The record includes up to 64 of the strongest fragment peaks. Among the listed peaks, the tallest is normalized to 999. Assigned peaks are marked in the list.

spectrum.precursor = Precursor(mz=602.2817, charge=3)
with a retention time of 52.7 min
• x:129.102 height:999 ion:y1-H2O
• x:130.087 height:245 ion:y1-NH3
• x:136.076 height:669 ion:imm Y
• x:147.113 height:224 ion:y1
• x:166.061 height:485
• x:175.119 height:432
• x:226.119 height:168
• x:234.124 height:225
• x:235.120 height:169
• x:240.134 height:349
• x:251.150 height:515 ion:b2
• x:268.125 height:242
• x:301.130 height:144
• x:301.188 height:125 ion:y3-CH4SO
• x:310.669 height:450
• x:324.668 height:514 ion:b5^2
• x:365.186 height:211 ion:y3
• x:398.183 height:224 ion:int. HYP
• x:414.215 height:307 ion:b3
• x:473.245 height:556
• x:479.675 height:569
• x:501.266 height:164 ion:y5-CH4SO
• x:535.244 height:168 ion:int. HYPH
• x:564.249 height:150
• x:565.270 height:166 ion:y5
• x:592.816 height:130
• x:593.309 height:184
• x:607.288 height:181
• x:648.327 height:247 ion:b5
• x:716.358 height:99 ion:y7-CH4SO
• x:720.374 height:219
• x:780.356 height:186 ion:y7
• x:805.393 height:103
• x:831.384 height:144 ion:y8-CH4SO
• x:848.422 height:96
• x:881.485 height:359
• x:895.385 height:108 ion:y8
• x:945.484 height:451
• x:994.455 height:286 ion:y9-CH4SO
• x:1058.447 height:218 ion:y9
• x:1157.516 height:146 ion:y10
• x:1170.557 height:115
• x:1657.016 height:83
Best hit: IHYPHVYDSQAEAM(ox)K
Reliability: secure, 99%
Modified residues: oxidation on M14
Elemental formula: C80H117N21O25S
Calculated mass: 1803.8250 Da
Cleavages seen: 9 of 14
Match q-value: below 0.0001
From protein: Activating signal cointegrator 1 complex subunit 3 (ASCC3, Q8N3C0)
Taxon: Homo sapiens
Measured neutral mass: 1803.823 Da

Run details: The sample was prepared from Homo sapiens. Sample conditions: strain: MDA-MB-231; material: cell lysate; extract: RNA pull-down with biotinylated antisense probe, on-bead tryptic digest. Proteins were subjected to digestion with trypsin. Tandem mass spectra were obtained on Orbitrap Exploris 480 by means of HCD fragmentation.